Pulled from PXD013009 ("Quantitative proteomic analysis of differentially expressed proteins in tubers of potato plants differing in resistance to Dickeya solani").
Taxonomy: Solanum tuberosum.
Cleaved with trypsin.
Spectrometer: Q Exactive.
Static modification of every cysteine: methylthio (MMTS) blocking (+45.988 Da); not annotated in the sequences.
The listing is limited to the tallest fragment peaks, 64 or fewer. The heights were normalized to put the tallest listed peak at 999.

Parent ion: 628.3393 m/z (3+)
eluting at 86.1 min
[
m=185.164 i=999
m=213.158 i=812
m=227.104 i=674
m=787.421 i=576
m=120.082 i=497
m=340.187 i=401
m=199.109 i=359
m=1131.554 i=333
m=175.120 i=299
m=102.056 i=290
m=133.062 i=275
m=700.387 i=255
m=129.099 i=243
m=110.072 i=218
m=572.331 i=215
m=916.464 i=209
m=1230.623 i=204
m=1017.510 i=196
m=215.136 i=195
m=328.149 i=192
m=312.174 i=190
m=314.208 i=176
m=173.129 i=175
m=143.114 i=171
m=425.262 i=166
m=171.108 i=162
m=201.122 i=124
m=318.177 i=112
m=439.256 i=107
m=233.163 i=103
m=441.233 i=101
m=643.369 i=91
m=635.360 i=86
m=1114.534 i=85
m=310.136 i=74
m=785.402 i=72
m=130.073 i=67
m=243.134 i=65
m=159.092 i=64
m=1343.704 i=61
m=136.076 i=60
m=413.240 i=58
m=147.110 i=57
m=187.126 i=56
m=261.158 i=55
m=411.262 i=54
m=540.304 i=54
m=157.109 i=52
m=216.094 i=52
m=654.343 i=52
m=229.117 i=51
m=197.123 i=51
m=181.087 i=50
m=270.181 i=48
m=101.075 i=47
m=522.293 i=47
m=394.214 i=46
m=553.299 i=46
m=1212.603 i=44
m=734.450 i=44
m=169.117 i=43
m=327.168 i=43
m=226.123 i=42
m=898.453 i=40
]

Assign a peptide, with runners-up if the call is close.
1. VLTPEIVNTESGAFLHR (0.99)

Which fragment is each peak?
175.120 y1; 312.174 y2; 425.262 y3; 572.331 y4; 643.369 y5; 700.387 y6; 787.421 y7; 394.214 y7++; 916.464 y8; 1017.510 y9; 1131.554 y10; 1230.623 y11; 1343.704 y12; 785.402 y14++; 213.158 b2; 314.208 b3; 411.262 b4; 540.304 b5; 157.109 y1-H2O; 898.453 y8-H2O; 1114.534 y10-NH3; 1212.603 y11-H2O; 522.293 b5-H2O; 734.450 b7-H2O; 185.164 a2; 199.109 internal TP; 227.104 internal PE; 233.163 internal FL-CO; 243.134 internal EI; 261.158 internal FL; 328.149 internal TPE; 340.187 internal PEI; 439.256 internal PEIV; 441.233 internal LTPE; 553.299 internal PEIVN; 654.343 internal PEIVNT; 102.056 Imm-E; 110.072 Imm-H; 120.082 Imm-F

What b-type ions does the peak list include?
b2, b3, b4 and b5.

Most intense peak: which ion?
The peak at m/z 185.164 is the ion a2, which here means the first 2 residues (VL), charge 1+, minus CO.

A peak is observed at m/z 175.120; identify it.
The peak at m/z 175.120 comes from y1, that is, the last residue (R), charge 1+.

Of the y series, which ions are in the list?
y1, y2, y3, y4, y5, y6, y7, y8, y9, y10, y11, y12 and y14.